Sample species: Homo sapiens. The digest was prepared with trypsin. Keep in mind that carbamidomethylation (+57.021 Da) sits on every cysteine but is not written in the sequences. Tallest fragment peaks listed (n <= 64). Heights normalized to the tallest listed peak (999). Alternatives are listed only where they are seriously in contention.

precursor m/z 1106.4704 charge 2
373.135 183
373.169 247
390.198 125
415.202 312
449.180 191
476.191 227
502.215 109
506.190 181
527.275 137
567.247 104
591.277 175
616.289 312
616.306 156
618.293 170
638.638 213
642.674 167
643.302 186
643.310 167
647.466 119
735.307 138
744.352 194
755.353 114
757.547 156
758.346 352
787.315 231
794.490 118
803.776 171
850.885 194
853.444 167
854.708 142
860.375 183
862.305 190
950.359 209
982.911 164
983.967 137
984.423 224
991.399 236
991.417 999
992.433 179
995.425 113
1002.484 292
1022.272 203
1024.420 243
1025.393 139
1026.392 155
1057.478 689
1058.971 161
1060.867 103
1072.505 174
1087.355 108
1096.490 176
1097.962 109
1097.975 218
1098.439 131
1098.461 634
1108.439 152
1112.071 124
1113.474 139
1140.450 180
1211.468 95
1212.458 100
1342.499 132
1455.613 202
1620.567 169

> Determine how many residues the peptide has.
19 residues.

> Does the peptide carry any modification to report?
Yes, as follows: phosphorylation on S13.

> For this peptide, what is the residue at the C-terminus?
Lysine, symbol K.

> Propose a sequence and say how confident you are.
VMPSDLNLMADNS[Phospho]QPENEK
Est. probability: 99%

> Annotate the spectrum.
373.135 is int ENE, 373.169 is y3-17, 390.198 is y3, 415.202 is b4, 502.215 is y4-17, 616.289 is y5, 643.310 is b6, 744.352 is y6, 982.911 is y17-17^2, 991.417 is y17^2, 1025.393 is y8, 1026.392 is y8+i, 1057.478 is parent-98^2, 1072.505 is b10, 1097.962 is parent-17^2, 1113.474 is y10-98, 1211.468 is y10, 1342.499 is y11

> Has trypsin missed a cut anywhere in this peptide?
No missed sites.

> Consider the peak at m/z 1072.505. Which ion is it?
That peak, m/z 1072.505, is b10: the first 10 residues (VMPSDLNLMA), charge 1+.

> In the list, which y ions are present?
y3, y5, y6, y8, y10, y11 and y17.